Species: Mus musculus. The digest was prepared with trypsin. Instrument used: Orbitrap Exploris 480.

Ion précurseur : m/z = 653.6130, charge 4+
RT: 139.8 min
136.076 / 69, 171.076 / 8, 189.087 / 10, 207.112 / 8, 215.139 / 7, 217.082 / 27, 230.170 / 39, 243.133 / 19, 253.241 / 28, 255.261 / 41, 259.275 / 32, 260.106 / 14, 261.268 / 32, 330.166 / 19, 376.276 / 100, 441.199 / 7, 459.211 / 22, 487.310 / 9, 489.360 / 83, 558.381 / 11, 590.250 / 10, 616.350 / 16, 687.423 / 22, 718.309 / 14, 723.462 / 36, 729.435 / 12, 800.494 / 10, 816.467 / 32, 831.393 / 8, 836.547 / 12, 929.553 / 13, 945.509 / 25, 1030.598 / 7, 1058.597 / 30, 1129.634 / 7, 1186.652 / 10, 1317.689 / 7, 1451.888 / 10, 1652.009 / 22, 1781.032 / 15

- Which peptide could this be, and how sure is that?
  TDLEMQIESLK[+229.1629]EELAYLK[+229.1629] (0.99)

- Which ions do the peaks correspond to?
  y1 at 376.28, y2 at 489.36, y4 at 723.46, y5 at 836.55, y8 at 1451.89, y10 at 1652.01, y11 at 1781.03, b2 at 217.08, b3 at 330.17, b4 at 459.21, b5 at 590.25, b6 at 718.31, b7 at 831.39, b4-18 at 441.20, a2 at 189.09, internal-LE-28 at 215.14, internal-LE at 243.13, internal-MQ at 260.11, internal-K[+229.1629]E at 487.31, internal-SLK[+229.1629] at 558.38, internal-K[+229.1629]EE at 616.35, internal-ESLK[+229.1629] at 687.42, internal-LK[+229.1629]EE at 729.44, Y immonium at 136.08, intact tag at 230.17